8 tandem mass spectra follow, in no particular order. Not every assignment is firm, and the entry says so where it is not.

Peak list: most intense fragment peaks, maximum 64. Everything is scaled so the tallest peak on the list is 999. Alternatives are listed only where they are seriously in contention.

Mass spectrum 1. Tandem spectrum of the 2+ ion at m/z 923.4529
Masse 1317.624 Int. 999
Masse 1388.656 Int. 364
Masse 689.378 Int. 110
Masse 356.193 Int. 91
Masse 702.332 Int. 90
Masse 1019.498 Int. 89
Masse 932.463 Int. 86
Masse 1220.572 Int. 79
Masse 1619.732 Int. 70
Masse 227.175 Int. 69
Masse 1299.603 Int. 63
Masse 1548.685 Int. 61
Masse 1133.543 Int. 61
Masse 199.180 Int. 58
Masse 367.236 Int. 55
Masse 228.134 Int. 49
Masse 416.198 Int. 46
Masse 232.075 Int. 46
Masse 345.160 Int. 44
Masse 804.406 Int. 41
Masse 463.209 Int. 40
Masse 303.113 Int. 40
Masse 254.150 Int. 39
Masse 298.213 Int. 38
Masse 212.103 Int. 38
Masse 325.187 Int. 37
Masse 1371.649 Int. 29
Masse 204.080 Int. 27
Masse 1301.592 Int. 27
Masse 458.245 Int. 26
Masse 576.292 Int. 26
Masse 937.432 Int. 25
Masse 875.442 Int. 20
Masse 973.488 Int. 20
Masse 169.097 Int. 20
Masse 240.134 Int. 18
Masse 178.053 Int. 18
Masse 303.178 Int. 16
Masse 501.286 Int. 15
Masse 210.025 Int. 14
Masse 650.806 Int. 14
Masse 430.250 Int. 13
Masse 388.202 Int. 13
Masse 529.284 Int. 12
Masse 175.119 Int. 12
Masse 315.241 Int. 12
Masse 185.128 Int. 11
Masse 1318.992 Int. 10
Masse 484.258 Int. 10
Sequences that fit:
1) ILAC[+57.0215]APSNSGADLLC[+57.0215]QR	0.99
Calculated monoisotopic mass: 1844.8873 Da
Matched intensity: 82%
Organism: Mus musculus
Neutral mass: 1844.891 Da
Residues the ladder does not order: none
Fragment ions:
m/z 169.097: internal AP
m/z 175.119: y1
m/z 185.128: internal LA
m/z 199.180: a2
m/z 204.080: internal AC[+57.0215]-CO
m/z 227.175: b2
m/z 232.075: internal AC[+57.0215]
m/z 298.213: b3
m/z 303.113: internal AC[+57.0215]A
m/z 303.178: y2
m/z 345.160: internal LAC[+57.0215]
m/z 416.198: internal LAC[+57.0215]A
m/z 430.250: a4
m/z 458.245: b4
m/z 463.209: y3
m/z 501.286: a5
m/z 529.284: b5
m/z 576.292: y4
m/z 650.806: y12-NH3++
m/z 689.378: y5
m/z 804.406: y6
m/z 875.442: y7
m/z 932.463: y8
m/z 1019.498: y9
m/z 1133.543: y10
m/z 1220.572: y11
m/z 1299.603: y12-H2O
m/z 1317.624: y12
m/z 1371.649: y13-NH3
m/z 1388.656: y13
m/z 1548.685: y14
m/z 1619.732: y15

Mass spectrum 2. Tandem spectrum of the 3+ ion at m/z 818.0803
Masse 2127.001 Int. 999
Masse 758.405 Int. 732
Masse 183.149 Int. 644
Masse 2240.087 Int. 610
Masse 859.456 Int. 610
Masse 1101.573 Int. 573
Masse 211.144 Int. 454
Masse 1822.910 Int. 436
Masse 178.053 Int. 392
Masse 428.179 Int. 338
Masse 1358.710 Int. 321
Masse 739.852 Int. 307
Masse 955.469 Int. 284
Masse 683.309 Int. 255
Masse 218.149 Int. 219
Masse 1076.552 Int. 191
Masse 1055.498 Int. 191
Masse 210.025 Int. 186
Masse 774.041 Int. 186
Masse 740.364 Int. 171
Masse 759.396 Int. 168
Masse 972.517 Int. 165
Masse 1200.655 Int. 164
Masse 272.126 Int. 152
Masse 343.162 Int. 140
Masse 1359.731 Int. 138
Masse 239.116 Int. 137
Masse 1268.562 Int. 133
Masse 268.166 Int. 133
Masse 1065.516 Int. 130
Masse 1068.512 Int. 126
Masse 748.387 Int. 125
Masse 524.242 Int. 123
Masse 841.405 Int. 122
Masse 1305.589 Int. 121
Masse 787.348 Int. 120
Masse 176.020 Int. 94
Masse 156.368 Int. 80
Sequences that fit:
1) LPLGC[+57.0215]SPETHGTVEITPNTDLAK picked at isotope +2	0.99
Calculated monoisotopic mass: 2449.2159 Da
Matched intensity: 71%
Organism: Mus musculus
Neutral mass: 2451.219 Da (M+2 peak)
Residues the ladder does not order: L1-P2, G4-S6, P7-T9, G11-T12, P17-L21, A22-K23
Fragment ions:
m/z 183.149: a2
m/z 211.144: b2
m/z 218.149: y2
m/z 239.116: internal TH
m/z 268.166: internal PLG
m/z 428.179: internal PNTD
m/z 739.852: b14++
m/z 748.387: y14++
m/z 758.405: y7
m/z 859.456: y8
m/z 955.469: b9
m/z 972.517: y9
m/z 1055.498: y20-NH3++
m/z 1101.573: y10
m/z 1200.655: y11
m/z 1358.710: y13
m/z 1822.910: y17
m/z 2127.001: y20
m/z 2240.087: y21

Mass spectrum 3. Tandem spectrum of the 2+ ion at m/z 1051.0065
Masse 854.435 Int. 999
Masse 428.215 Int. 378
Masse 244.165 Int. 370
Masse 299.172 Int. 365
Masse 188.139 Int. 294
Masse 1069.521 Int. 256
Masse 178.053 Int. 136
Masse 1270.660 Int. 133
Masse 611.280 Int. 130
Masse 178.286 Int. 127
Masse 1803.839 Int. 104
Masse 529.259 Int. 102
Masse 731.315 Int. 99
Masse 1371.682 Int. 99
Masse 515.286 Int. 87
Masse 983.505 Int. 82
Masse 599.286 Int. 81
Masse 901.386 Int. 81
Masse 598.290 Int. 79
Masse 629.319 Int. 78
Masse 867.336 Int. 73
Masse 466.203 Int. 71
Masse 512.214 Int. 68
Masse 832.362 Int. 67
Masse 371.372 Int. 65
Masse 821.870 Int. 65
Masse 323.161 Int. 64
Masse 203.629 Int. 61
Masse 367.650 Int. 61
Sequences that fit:
1) [+57.0215]-LQETSDTSLSQPQNGDVPK	0.75
2) anything else	0.25
Neutral mass: 2099.998 Da
Fragment ions:
m/z 244.165: y2
m/z 299.172: b2
m/z 428.215: b3
m/z 515.286: y5
m/z 529.259: b4
m/z 598.290: b5-H2O
m/z 611.280: internal PQNGDV
m/z 629.319: y6
m/z 731.315: b6
m/z 832.362: b7
m/z 854.435: y8
m/z 901.386: b8-H2O
m/z 1069.521: y10

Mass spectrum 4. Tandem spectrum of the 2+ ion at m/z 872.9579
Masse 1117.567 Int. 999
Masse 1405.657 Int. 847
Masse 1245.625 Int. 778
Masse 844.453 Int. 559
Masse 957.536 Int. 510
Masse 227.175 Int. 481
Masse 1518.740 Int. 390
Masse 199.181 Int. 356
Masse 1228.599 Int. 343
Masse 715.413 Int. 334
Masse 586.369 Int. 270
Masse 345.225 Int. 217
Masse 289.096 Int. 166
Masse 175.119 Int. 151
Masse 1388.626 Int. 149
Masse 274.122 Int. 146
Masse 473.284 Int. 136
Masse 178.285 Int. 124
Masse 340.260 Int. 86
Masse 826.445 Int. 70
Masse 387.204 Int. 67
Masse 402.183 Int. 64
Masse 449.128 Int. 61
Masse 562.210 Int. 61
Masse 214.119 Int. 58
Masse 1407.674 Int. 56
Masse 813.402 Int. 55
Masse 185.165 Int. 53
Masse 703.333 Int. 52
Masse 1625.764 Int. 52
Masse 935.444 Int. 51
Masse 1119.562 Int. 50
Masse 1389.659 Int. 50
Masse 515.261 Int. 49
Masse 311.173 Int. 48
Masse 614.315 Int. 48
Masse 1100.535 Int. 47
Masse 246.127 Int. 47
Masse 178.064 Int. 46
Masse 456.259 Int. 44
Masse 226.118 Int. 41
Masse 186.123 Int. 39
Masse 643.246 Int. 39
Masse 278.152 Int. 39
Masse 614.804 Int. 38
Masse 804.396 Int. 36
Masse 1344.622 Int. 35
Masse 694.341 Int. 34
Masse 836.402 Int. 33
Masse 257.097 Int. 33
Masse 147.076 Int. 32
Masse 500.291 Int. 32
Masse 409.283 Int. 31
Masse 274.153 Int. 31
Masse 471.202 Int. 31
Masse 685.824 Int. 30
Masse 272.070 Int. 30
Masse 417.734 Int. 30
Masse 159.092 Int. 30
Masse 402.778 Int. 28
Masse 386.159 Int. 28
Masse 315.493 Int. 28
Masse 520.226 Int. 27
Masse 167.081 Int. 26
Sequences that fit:
1) LLLC[+57.0215]QC[+57.0215]LEELQGIR	0.99
Calculated monoisotopic mass: 1743.9012 Da
Matched intensity: 84%
Organism: Mus musculus
Neutral mass: 1743.901 Da
Residues the ladder does not order: G12-I13
Fragment ions:
m/z 175.119: y1
m/z 199.181: a2
m/z 227.175: b2
m/z 246.127: internal LC[+57.0215]-CO
m/z 274.122: internal LC[+57.0215]
m/z 289.096: internal C[+57.0215]Q
m/z 340.260: b3
m/z 345.225: y3
m/z 387.204: internal LLC[+57.0215]
m/z 402.183: internal LC[+57.0215]Q
m/z 449.128: internal C[+57.0215]QC[+57.0215]
m/z 456.259: y4-NH3
m/z 473.284: y4
m/z 500.291: b4
m/z 562.210: internal LC[+57.0215]QC[+57.0215]
m/z 586.369: y5
m/z 614.315: y10-H2O++
m/z 614.804: y10-NH3++
m/z 703.333: y11++
m/z 715.413: y6
m/z 826.445: y7-H2O
m/z 844.453: y7
m/z 957.536: y8
m/z 1100.535: y9-NH3
m/z 1117.567: y9
m/z 1228.599: y10-NH3
m/z 1245.625: y10
m/z 1388.626: y11-NH3
m/z 1405.657: y11
m/z 1518.740: y12

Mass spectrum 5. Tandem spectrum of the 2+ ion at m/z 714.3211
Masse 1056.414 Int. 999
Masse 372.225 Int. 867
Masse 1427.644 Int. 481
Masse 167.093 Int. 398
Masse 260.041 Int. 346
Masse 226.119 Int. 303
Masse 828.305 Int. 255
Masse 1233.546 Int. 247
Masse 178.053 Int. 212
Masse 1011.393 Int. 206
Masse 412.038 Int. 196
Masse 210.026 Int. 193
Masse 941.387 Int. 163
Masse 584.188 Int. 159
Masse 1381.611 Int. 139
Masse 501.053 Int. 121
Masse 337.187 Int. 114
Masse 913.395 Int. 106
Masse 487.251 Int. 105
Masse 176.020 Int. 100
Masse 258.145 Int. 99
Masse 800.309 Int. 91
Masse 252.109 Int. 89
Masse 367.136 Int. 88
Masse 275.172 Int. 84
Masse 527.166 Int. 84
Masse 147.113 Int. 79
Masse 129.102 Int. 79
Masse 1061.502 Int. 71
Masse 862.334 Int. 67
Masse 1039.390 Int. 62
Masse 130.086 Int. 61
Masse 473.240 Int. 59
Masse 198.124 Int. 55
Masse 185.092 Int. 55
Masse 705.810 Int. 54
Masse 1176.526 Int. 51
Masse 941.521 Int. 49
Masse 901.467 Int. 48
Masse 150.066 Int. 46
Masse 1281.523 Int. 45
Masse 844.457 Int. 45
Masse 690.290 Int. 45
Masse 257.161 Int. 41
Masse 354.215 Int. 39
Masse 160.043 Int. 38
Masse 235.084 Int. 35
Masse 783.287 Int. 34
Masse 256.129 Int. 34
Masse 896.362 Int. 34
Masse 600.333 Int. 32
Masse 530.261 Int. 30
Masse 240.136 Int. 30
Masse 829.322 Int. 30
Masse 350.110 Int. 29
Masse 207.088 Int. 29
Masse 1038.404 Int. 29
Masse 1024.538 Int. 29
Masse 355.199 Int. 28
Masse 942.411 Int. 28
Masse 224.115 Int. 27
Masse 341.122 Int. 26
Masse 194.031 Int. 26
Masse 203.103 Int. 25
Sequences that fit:
1) H[+57.0215]GDC[+57.0215]GPFLDPQK	0.50
2) [+57.0215]-HGDC[+57.0215]GPFLDPQK	0.40
Too few site-determining ions to place the modification firmly.
Organism: Mus musculus
Neutral mass: 1426.628 Da
Fragment ions, taking the likeliest candidate:
m/z 129.102: y1-H2O
m/z 130.086: y1-NH3
m/z 147.113: y1
m/z 167.093: a1
m/z 198.124: internal PQ-CO
m/z 224.115: a2
m/z 226.119: internal PQ
m/z 252.109: b2
m/z 257.161: y2-H2O
m/z 258.145: y2-NH3
m/z 275.172: y2
m/z 341.122: b6++
m/z 354.215: y3-H2O
m/z 355.199: y3-NH3
m/z 367.136: b3
m/z 372.225: y3
m/z 473.240: internal PFLD
m/z 487.251: y4
m/z 527.166: b4
m/z 584.188: b5
m/z 600.333: y5
m/z 705.810: prec-NH3++
m/z 800.309: a7
m/z 828.305: b7
m/z 844.457: y7
m/z 901.467: y8
m/z 913.395: a8
m/z 941.387: b8
m/z 1038.404: b9-H2O
m/z 1056.414: b9
m/z 1061.502: y9
m/z 1176.526: y10
m/z 1233.546: y11
m/z 1281.523: b11

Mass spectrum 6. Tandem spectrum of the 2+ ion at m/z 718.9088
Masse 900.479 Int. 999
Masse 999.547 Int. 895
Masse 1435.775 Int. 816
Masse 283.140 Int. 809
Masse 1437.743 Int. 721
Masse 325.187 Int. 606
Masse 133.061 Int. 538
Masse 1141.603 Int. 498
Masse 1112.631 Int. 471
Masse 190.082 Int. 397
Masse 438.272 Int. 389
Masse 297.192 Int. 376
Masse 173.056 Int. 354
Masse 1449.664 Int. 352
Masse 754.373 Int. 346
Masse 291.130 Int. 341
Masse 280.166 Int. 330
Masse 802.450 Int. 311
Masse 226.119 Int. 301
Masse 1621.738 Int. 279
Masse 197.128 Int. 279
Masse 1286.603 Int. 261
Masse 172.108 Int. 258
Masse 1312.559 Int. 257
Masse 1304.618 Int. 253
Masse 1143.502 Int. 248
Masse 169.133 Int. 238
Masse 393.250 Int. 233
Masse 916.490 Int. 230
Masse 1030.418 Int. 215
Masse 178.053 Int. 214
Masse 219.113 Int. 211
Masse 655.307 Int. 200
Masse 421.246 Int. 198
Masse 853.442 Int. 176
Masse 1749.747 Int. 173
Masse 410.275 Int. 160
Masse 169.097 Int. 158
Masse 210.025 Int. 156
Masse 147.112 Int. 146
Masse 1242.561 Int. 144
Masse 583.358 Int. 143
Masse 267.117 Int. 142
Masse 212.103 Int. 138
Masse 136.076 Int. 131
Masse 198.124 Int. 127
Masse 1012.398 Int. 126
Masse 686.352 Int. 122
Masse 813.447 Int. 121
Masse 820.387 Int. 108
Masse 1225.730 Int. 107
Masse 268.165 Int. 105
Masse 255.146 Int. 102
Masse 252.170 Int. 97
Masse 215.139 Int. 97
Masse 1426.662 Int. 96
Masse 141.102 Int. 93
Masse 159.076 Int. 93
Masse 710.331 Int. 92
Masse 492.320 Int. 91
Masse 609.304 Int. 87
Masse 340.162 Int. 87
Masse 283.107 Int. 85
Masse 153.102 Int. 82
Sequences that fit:
1) [+57.0215]-GPLLVSTESHLVK	0.65
2) anything else	0.35
Neutral mass: 1435.803 Da
Fragment ions:
m/z 147.112: y1
m/z 212.103: b2
m/z 297.192: a3
m/z 325.187: b3
m/z 410.275: a4
m/z 438.272: b4
m/z 583.358: y5
m/z 813.447: y7
m/z 900.479: y8
m/z 999.547: y9
m/z 1112.631: y10

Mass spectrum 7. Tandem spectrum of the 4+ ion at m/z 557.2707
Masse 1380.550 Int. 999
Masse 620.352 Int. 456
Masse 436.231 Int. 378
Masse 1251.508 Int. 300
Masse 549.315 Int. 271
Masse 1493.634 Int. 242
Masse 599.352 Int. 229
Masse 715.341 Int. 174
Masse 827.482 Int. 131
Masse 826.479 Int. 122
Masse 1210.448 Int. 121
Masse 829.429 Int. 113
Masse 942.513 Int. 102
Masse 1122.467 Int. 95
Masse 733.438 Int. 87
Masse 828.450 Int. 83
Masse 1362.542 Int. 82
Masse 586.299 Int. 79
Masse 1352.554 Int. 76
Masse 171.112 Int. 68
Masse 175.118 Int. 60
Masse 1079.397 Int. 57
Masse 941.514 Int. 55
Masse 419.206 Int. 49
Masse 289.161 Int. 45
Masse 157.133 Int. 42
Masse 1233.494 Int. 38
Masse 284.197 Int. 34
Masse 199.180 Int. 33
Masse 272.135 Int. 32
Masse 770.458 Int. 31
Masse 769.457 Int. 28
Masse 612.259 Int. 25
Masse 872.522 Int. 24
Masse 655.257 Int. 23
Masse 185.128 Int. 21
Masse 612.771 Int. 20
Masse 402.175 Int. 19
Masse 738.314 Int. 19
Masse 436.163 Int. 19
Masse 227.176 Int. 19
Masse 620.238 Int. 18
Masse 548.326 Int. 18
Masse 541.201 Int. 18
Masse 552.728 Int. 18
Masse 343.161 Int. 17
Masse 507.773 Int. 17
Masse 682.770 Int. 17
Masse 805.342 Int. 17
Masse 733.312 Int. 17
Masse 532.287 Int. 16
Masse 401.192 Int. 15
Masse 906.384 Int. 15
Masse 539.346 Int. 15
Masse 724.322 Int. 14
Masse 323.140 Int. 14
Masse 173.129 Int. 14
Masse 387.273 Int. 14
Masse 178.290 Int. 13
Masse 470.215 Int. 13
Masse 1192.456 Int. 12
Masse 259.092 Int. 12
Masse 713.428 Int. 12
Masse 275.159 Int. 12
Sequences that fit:
1) AVMNDHHTSEEELLAIFNR	0.99
Calculated monoisotopic mass: 2225.0535 Da
Matched intensity: 67%
Organism: Mus musculus
Neutral mass: 2225.054 Da
Residues the ladder does not order: A1-V2, M3-H7, S9-E10
Fragment ions:
m/z 157.133: internal LA-CO
m/z 171.112: b2
m/z 175.118: y1
m/z 185.128: internal LA
m/z 199.180: internal LL-CO
m/z 227.176: internal LL
m/z 259.092: internal EE
m/z 272.135: y2-NH3
m/z 275.159: y4++
m/z 289.161: y2
m/z 419.206: y3-NH3
m/z 436.231: y3
m/z 532.287: y4-NH3
m/z 549.315: y4
m/z 552.728: b10-H2O++
m/z 620.352: y5
m/z 733.438: y6
m/z 738.314: b13-H2O++
m/z 805.342: b7
m/z 906.384: b8
m/z 1122.467: b10
m/z 1233.494: b11-H2O
m/z 1251.508: b11
m/z 1352.554: a12
m/z 1362.542: b12-H2O
m/z 1380.550: b12
m/z 1493.634: b13

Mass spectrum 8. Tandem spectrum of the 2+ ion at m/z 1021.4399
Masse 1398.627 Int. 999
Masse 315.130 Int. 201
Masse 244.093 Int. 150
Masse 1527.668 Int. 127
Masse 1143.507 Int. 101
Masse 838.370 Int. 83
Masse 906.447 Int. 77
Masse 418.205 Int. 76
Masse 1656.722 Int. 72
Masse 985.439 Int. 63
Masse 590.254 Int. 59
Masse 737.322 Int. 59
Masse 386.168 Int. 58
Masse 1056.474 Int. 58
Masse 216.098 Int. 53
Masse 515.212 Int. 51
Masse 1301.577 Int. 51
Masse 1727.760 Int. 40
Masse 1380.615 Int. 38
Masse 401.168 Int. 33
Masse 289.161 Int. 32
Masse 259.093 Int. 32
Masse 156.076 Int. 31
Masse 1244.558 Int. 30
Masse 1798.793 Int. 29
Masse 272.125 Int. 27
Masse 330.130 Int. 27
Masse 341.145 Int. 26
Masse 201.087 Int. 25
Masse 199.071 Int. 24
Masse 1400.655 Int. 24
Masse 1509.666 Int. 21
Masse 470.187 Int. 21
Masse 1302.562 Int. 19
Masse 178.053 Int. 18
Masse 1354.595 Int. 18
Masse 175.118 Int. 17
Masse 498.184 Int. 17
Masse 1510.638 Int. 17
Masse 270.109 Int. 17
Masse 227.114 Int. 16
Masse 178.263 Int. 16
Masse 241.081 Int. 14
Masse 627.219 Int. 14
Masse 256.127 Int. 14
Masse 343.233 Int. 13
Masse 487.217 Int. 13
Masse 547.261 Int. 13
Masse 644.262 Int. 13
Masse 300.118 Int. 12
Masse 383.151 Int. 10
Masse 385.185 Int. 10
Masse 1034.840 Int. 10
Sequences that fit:
1) [+57.0215]-GEAAEEPGTSAFTFGDENR	0.55
2) GE[+57.0215]AAEEPGTSAFTFGDENR	0.15
3) anything else	0.30
Too few site-determining ions to place the modification firmly.
Neutral mass: 2040.865 Da
Fragment ions, taking the likeliest candidate:
m/z 175.118: y1
m/z 201.087: internal EA
m/z 216.098: a2
m/z 241.081: internal EE-H2O
m/z 244.093: b2
m/z 259.093: internal EE
m/z 272.125: internal EAA
m/z 289.161: y2
m/z 315.130: b3
m/z 330.130: internal AEE
m/z 386.168: b4
m/z 401.168: internal EAAE
m/z 418.205: y3
m/z 487.217: a5
m/z 515.212: b5
m/z 590.254: y5
m/z 737.322: y6
m/z 838.370: y7
m/z 985.439: y8
m/z 1056.474: y9
m/z 1143.507: y10
m/z 1244.558: y11
m/z 1301.577: y12
m/z 1380.615: y13-H2O
m/z 1398.627: y13
m/z 1509.666: b15
m/z 1510.638: y14-NH3
m/z 1527.668: y14
m/z 1656.722: y15
m/z 1727.760: y16
m/z 1798.793: y17

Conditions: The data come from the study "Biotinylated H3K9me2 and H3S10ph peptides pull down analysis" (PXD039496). Biological source: Mus musculus. Mouse spermatogonial stem cells were differentiated in vitro for 48 h by co-culture with testicular somatic cells, and lysates were used for pull-down with biotinylated histone H3 peptides. Unmodified H3, H3K9me2 and H3S10ph peptide baits (three replicates each) were compared to identify modification-specific binding proteins. Cleaved with trypsin. Recorded on Orbitrap Fusion Lumos. Note that fragments of known charge are reported as if singly charged.